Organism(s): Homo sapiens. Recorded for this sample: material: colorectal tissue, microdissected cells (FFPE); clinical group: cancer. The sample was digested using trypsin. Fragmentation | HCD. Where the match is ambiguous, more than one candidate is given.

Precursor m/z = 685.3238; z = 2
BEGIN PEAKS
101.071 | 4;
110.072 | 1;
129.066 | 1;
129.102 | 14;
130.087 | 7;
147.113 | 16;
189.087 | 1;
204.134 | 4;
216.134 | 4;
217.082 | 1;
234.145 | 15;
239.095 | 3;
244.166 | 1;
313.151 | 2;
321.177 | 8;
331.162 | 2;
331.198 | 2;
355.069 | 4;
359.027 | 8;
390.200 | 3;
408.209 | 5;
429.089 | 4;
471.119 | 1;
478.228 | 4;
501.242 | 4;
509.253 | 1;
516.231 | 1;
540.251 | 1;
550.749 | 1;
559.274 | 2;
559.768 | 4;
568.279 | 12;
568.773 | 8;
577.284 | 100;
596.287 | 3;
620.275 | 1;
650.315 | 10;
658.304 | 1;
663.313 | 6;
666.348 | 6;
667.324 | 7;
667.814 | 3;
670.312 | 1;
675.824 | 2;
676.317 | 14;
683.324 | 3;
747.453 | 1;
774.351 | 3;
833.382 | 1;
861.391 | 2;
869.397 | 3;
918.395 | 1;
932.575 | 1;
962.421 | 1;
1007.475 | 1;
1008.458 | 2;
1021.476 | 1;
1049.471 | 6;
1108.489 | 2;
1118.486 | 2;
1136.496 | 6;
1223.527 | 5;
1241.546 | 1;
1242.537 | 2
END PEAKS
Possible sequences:
1. TDQRWSSTSSSK (almost certain, 99%)
Error: +4.4 ppm
Intensity explained: 73%
Bond coverage: 9 of 11
Protein match: Double-strand break repair protein MRE11 (MRE11, P49959)
Location: 662-673
Measured neutral mass: 1368.633 Da
Order not shown by the fragments: T1-D2, Q3-R4
Matched peaks: 147.11 [y1+ +K] | 234.15 [y2+ +S] | 321.18 [y3+ +S] | 408.21 [y4+ +S] | 509.25 [y5+ +T] | 596.29 [y6+ +S] | 683.32 [y7+ +S] | 869.40 [y8+ +W] | 577.28 [y10++ +QR] | 217.08 [b2+ +TD] | 501.24 [b4+ +QR] | 774.35 [b6+ +WS] | 861.39 [b7+ +S] | 962.42 [b8+ +T] | 1049.47 [b9+ +S] | 1136.50 [b10+ +S] | 1223.53 [b11+ +S] | 129.10 [y1-H2O+] | 130.09 [y1-NH3+] | 216.13 [y2-H2O+] | 390.20 [y4-H2O+] | 568.28 [y10-H2O++] | 568.77 [y10-NH3++] | 516.23 [b9-H2O++] | 1118.49 [b10-H2O+] | 189.09 [a2+] | 1021.48 [a9+] | 676.32 [prec-H2O++] | 101.07 [immonium Q]